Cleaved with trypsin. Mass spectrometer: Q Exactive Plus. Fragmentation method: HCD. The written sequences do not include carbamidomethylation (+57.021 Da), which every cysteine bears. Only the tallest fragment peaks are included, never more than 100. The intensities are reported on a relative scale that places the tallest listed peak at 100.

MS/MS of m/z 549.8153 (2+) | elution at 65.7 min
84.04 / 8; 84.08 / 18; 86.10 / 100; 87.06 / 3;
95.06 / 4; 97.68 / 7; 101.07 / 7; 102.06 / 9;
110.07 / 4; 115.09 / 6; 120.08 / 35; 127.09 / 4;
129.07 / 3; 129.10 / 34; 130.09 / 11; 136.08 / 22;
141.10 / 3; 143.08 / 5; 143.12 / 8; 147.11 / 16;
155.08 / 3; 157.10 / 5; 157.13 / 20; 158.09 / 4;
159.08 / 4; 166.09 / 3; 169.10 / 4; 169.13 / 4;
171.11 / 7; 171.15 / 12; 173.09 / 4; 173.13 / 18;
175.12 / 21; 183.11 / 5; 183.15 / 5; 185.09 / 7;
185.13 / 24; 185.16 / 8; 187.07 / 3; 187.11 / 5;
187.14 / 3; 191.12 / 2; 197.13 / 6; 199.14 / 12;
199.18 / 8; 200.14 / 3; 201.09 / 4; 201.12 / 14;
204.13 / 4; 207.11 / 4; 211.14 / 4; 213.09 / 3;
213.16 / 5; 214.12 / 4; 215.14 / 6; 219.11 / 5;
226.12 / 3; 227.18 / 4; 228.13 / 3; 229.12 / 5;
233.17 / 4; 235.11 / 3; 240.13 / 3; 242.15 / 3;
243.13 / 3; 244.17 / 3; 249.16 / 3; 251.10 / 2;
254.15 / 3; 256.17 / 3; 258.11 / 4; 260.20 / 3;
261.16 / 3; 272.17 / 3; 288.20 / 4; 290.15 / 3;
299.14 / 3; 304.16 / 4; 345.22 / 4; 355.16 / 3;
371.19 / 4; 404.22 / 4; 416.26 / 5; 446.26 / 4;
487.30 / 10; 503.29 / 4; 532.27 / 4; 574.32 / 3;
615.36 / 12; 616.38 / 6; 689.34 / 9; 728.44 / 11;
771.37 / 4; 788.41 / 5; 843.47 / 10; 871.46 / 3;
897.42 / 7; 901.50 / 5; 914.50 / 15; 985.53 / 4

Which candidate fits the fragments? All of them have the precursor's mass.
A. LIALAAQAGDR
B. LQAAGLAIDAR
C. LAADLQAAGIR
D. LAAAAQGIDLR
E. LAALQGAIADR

C, LAADLQAAGIR. For the b and y ions, the match counts are 4 for A, 3 for B, 13 for C, 7 for D and 7 for E.

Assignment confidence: 0.99
Explained peaks:
mz,ion
84.04,immonium Q-NH3
86.10,immonium L/I
101.07,immonium Q
157.13,a2
158.09,y1-NH3
175.12,y1
185.13,b2
242.15,internal AGI
256.17,b3
258.11,internal AAD
288.20,y2
345.22,y3
371.19,b4
416.26,y4
487.30,y5
615.36,y6
728.44,y7
843.47,y8
914.50,y9
985.53,y10